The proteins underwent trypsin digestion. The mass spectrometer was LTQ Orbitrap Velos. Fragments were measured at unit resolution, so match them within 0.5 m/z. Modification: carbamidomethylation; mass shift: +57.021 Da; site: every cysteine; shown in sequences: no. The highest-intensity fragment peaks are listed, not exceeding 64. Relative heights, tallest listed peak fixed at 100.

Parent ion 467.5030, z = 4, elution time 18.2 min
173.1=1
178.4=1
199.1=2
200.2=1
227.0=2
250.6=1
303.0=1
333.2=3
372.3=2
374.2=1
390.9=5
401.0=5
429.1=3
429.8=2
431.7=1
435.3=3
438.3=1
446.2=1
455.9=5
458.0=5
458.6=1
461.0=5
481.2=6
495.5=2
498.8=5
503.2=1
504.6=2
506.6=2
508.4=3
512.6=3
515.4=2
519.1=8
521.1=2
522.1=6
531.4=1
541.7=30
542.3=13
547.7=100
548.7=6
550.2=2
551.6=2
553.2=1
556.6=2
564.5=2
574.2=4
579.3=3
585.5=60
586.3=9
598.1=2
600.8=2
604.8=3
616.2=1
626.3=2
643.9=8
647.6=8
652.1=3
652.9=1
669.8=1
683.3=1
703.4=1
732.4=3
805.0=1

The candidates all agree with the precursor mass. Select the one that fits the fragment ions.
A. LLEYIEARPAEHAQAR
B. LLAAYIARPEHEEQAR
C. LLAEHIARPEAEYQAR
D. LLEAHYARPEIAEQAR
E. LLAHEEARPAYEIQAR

Answer: D

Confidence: high, 90%
Explained peaks: 547.7 = y14³⁺; 585.5 = y15³⁺; 541.7 = b14³⁺ or y14-H2O³⁺; 647.6 = b11²⁺; 574.2 = y5